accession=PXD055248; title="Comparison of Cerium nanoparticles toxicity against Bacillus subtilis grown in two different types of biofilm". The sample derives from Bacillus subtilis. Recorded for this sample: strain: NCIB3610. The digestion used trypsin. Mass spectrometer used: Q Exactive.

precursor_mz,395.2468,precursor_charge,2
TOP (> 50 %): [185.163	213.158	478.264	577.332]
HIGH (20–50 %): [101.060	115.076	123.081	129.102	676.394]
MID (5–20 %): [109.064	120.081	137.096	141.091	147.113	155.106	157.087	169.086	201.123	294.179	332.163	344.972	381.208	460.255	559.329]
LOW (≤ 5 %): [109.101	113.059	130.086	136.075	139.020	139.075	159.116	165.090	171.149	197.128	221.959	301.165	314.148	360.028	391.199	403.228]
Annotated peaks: y(1) +K = 147.113, y(2) +F = 294.179, y(3) +S = 381.208, y(4) +P = 478.264, y(5) +V = 577.332, y(6) +V = 676.394, b(2) +IV = 213.158, y(1)-H2O = 129.102, y(1)-NH3 = 130.086, y(4)-H2O = 460.255, a(2) = 185.163, internal VP = 197.128, immonium F = 120.081
Assignment: IVVPSFK (prob. 99%)
Mods: none
Backbone bonds with an ion: 6 of 6
From protein: Putative sporulation hydrolase CotR (cotR, O06996)
Species: Bacillus subtilis
Measured neutral mass: 788.479 Da
Order not shown by the fragments: none